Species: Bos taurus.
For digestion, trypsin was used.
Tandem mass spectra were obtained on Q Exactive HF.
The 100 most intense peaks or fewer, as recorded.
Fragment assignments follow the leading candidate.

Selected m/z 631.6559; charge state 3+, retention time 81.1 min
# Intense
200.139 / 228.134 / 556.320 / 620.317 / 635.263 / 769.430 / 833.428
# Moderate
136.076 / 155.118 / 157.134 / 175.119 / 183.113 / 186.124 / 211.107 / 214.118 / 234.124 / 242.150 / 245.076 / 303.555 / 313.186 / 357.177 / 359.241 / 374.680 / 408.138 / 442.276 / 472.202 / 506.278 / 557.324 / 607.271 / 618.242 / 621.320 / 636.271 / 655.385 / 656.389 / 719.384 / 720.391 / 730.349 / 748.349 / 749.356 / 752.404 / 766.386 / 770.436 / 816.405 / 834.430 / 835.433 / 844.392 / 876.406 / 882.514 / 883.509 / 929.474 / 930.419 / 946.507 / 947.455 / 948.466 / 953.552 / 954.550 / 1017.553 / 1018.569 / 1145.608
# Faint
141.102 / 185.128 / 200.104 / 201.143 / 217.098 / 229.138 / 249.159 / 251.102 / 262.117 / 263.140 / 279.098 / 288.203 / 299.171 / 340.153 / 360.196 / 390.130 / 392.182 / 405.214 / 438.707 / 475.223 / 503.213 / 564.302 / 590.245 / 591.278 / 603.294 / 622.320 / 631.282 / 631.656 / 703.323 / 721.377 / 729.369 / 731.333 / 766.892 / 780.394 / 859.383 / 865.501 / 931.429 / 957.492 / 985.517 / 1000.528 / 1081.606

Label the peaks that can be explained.
175.119: y(1)+ +R, 288.203: y(2)+ +L, 359.241: y(3)+ +A, 506.278: y(4)+ +M(+15.99), 620.317: y(5)+ +N, 719.384: y(6)+ +V, 360.196: y(6)++, 833.428: y(7)+ +N, 946.507: y(8)+ +L, 1017.553: y(9)+ +A, 1145.608: y(10)+ +Q, 228.134: b(2)+ +NL, 357.177: b(3)+ +E, 472.202: b(4)+ +D, 635.263: b(5)+ +Y, 748.349: b(6)+ +L, 876.406: b(7)+ +Q, 947.455: b(8)+ +A, 442.276: y(4)-CH4SO+, 556.320: y(5)-CH4SO+, 603.294: y(5)-NH3+, 655.385: y(6)-CH4SO+, 769.430: y(7)-CH4SO+, 816.405: y(7)-NH3+, 882.514: y(8)-CH4SO+, 929.474: y(8)-NH3+, 953.552: y(9)-CH4SO+, 1000.528: y(9)-NH3+, 1081.606: y(10)-CH4SO+, 211.107: b(2)-NH3+, 340.153: b(3)-NH3+, 618.242: b(5)-NH3+, 730.349: b(6)-H2O+, 731.333: b(6)-NH3+, 859.383: b(7)-NH3+, 930.419: b(8)-NH3+, 200.139: a(2)+, 607.271: a(5)+, 631.656: precursor+++, 157.134: internal AL-CO, 185.128: internal AL, 186.124: internal NV-CO, 200.104: internal QA, 214.118: internal NV, 242.150: internal LQ, 245.076: internal ED, 251.102: internal DY-CO, 279.098: internal DY, 299.171: internal ALN, 313.186: internal LQA, 390.130: internal EDY-H2O, 392.182: internal DYL, 405.214: internal YLQ, 408.138: internal EDY, 136.076: imm. Y, 201.143: a(2)+ iso1, 229.138: b(2)+ iso1, 557.324: y(5)-CH4SO+ iso1, 621.320: y(5)+ iso1, 622.320: y(5)+ iso2, 636.271: b(5)+ iso1, 656.389: y(6)-CH4SO+ iso1, 720.391: y(6)+ iso1, 749.356: b(6)+ iso1, 770.436: y(7)-CH4SO+ iso1, 834.430: y(7)+ iso1, 835.433: y(7)+ iso2, 931.429: b(8)-NH3+ iso1, 948.466: b(8)+ iso1, 954.550: y(9)-CH4SO+ iso1

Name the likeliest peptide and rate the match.
NLEDYLQALNVNM(+15.99)ALR (confident, 99%)

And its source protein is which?
Retinol-binding protein 5 (RBP5, P82708), residues 16 to 31.

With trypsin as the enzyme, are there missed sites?
None were missed.

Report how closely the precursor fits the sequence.
Error -0.2 ppm vs. calculated m/z 631.6560.

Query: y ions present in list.
y1, y2, y3, y4, y5, y6, y7, y8, y9 and y10.